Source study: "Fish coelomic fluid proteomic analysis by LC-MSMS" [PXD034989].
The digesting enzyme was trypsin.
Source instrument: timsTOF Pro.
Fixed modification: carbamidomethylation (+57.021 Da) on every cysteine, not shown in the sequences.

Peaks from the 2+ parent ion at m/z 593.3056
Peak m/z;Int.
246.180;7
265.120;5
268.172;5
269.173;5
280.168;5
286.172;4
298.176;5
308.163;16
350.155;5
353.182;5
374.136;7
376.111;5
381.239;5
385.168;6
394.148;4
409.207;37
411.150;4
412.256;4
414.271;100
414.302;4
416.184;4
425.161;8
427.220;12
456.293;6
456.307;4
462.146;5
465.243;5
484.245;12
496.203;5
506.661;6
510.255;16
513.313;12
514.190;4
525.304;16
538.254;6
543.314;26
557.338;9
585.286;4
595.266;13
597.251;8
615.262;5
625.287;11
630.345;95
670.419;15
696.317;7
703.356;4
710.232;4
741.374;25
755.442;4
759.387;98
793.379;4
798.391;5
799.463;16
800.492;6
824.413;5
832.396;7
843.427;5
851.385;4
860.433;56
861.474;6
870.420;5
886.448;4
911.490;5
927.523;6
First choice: [-17.0265]-QTLTESEPAVK
Match confidence: very high, 99%
Not ruled out: none
Molecular formula: C51H84N12O20
Mass error: +3.5 ppm
Explained intensity: 63%
Cleavages seen: 6 of 10
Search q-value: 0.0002
Measured neutral mass: 1184.597 Da
Residues whose order the peaks leave open: Q1-L3, P8-A9, V10-K11
Fragment annotation: 246.180 = y2; 298.176 = a3; 308.163 = b3-H2O; 409.207 = b4-H2O; 414.271 = y4; 427.220 = b4; 525.304 = y5-H2O; 538.254 = b5-H2O; 543.314 = y5; 625.287 = b6-H2O; 630.345 = y6; 741.374 = y7-H2O; 759.387 = y7; 851.385 = b8-H2O; 860.433 = y8